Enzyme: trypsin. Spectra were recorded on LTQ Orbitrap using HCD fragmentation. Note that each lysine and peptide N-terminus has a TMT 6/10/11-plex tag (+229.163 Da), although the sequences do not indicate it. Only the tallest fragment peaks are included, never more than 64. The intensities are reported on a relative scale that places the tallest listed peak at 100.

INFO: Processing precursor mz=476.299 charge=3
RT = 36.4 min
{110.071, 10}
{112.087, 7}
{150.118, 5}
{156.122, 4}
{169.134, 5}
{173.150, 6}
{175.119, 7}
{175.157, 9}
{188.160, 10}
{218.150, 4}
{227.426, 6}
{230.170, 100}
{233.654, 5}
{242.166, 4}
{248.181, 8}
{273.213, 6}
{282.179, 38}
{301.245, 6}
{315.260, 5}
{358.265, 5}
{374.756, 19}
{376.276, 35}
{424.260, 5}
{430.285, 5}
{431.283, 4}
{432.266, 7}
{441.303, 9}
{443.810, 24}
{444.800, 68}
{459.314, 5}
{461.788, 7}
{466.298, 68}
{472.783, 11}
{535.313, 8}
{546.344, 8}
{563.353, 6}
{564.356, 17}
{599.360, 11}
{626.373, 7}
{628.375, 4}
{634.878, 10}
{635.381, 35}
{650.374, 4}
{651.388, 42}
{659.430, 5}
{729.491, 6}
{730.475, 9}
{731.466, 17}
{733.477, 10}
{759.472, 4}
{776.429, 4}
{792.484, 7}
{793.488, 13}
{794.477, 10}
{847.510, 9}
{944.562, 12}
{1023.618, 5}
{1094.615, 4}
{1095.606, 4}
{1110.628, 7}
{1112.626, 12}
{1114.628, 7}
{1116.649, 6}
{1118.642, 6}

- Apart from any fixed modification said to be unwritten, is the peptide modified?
  No modifications to list.

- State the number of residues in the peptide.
  Its length is 9 residues.

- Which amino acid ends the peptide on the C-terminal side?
  Lysine, K.

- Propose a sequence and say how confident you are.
  PRPPVSSTK
Conf.: secure, 98%
Also possible: nothing close

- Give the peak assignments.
  - intact tag, 230.170
- b2-NH3, 466.298
- y4, 651.388
- b3-NH3++, 282.179
- y1, 376.276
- y3, 564.356
- y7, 944.562
- y7++, 472.783
- y6, 847.510
- y3-H2O, 546.344
- R-NH3 immonium, 112.087
- b6++, 432.266
- b3-NH3, 563.353
- y2-H2O, 459.314
- y1-H2O, 358.265
- b2-NH3++, 233.654
- y6++, 424.260
- b2++, 242.166
- b5-NH3, 759.472

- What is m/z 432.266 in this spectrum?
  The ion b6++ accounts for m/z 432.266: the first 6 residues (PRPPVS), charge 2+.